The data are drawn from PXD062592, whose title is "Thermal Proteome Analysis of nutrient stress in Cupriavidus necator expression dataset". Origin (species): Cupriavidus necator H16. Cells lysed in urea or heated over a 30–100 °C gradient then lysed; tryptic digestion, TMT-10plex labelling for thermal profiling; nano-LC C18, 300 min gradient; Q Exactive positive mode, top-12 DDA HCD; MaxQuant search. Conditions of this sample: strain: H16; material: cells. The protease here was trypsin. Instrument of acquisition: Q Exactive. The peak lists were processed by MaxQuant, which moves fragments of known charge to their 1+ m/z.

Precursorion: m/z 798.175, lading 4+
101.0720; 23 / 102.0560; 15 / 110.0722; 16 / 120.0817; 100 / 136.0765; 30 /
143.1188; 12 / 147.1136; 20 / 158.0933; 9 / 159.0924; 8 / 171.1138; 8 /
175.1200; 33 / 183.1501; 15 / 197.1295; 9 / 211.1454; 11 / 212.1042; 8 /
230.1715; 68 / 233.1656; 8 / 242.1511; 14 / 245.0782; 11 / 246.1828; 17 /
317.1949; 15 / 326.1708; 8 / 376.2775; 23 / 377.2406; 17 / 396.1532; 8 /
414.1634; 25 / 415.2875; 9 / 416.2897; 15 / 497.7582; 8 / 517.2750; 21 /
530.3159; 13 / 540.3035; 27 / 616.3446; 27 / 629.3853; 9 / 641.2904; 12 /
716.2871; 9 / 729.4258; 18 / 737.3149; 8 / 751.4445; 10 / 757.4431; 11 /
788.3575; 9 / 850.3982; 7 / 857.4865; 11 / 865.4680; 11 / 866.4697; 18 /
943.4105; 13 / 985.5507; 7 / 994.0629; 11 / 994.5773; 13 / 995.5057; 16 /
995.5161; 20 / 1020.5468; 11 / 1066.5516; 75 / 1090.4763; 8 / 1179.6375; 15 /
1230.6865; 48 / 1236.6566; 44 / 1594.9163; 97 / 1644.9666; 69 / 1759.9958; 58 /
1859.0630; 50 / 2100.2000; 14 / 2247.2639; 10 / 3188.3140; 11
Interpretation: TSNPGGSDVQFLQVDGK[TMT6plex]PLYQLVAEAAR
Match confidence: 99%
Competing matches: none found
From protein: Orotidine 5'-phosphate decarboxylase (pyrF, Q0K6Y9) | Organism: Cupriavidus necator | Measured neutral mass: 3188.671 Da | Residues the ladder does not order: T1-D8, V9-Q10, G16-K17, P18-L19, A24-E25
Fragment annotation: 101.0720: imm Q; 102.0560: imm E; 120.0817: imm F; 136.0765: imm Y; 143.1188: internal-VA-CO; 158.0933: y1-NH3; 171.1138: internal-VA; 175.1200: y1; 183.1501: internal-PL-CO; 211.1454: internal-PL; 212.1042: internal-NP; 230.1715: tag ion; 242.1511: internal-LQ; 317.1949: y3; 414.1634: internal-PGGSD; 415.2875: internal-GK[TMT6plex]; 517.2750: y5; 530.3159: internal-DGK[TMT6plex]; 616.3446: y6; 629.3853: internal-VDGK[TMT6plex]; 716.2871: b8; 729.4258: y7; 857.4865: y8; 943.4105: b10; 985.5507: y16-NH3^2; 994.0629: y16^2; 1020.5468: y9; 1090.4763: b11; 1230.6865: y11; 1644.9666: y13; 1759.9958: y14; 1859.0630: y15; 2100.2000: y17; 2247.2639: y18